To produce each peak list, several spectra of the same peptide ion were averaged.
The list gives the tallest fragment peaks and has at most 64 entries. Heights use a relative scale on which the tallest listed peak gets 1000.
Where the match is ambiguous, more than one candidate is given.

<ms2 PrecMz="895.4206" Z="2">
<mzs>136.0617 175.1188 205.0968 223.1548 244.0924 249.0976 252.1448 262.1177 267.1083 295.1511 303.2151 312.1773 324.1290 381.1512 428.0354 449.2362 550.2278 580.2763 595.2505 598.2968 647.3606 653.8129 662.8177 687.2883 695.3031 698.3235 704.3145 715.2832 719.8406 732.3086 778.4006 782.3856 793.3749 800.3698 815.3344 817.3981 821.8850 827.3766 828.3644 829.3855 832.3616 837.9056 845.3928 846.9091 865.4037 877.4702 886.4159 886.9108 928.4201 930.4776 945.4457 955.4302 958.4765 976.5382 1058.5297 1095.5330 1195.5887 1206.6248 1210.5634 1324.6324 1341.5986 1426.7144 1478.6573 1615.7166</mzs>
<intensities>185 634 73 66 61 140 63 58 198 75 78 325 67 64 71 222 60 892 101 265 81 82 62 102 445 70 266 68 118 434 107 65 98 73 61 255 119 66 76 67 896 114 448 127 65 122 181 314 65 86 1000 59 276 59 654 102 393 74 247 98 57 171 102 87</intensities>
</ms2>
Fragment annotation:
175.1188 y1
205.0968 b2
244.0924 internal NE
249.0976 internal EH-H2O
262.1177 internal FN
267.1083 internal EH
295.1511 y2-NH3
312.1773 y2
381.1512 internal NEH
449.2362 y3
580.2763 y4
595.2505 b5
598.2968 y9++
653.8129 y10-H2O++
662.8177 y10++
695.3031 y5
704.3145 a6
715.2832 b6-NH3
719.8406 y11++
732.3086 b6
793.3749 y12++
815.3344 y6-NH3
817.3981 a7
821.8850 y13++
827.3766 b7-H2O
828.3644 b7-NH3
832.3616 y6
845.3928 b7
886.4159 prec-H2O++
886.9108 prec-NH3++
928.4201 y7-NH3
930.4776 a8
945.4457 y7
958.4765 b8
1058.5297 y8
1095.5330 b9
1195.5887 y9
1210.5634 b10
1324.6324 y10
1341.5986 b11
1478.6573 b12
1615.7166 b13
Candidate sequences: {"FGFNEHLLHDMHHR": 0.99}
PTMs: none; Elemental formula: C80H112N26O20S; Calculated mass: 1788.8267 Da; Intensity explained: 84%; Cleavages seen: 13 of 13; Protein: Starvation-sensing protein RspA (rspA, P38104); Protein's organism: Escherichia coli; Residues the ladder does not order: none

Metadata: The biological source of the sample is Escherichia coli. For these spectra the fragmentation method was HCD.